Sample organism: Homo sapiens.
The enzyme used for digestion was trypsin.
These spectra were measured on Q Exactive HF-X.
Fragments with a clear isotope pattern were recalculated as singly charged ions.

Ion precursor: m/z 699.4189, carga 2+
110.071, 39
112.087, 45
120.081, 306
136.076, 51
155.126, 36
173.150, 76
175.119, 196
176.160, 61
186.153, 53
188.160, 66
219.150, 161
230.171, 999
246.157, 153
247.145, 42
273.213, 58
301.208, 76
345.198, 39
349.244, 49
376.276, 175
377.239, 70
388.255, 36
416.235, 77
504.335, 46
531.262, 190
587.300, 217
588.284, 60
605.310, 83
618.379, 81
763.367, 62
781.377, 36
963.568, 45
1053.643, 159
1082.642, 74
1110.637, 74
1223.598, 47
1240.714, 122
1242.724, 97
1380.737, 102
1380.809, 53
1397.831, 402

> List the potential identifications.
[TMT6plex]-DK[TMT6plex]GFGFIR
Probability correct: 95%

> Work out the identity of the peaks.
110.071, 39 ?
112.087, 45 imm R-NH3
120.081, 306 imm F
136.076, 51 ?
155.126, 36 ?
173.150, 76 ?
175.119, 196 y1
176.160, 61 ?
186.153, 53 ?
188.160, 66 ?
219.150, 161 ?
230.171, 999 whole tag
246.157, 153 ?
247.145, 42 ?
273.213, 58 ?
301.208, 76 ?
345.198, 39 b1
349.244, 49 ?
376.276, 175 ?
377.239, 70 ?
388.255, 36 ?
416.235, 77 ?
504.335, 46 ?
531.262, 190 ?
587.300, 217 ?
588.284, 60 ?
605.310, 83 ?
618.379, 81 ?
763.367, 62 ?
781.377, 36 ?
963.568, 45 b5
1053.643, 159 y7
1082.642, 74 a6
1110.637, 74 b6
1223.598, 47 ?
1240.714, 122 ?
1242.724, 97 ?
1380.737, 102 ?
1380.809, 53 ?
1397.831, 402 parent

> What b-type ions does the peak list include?
b1, b5 and b6.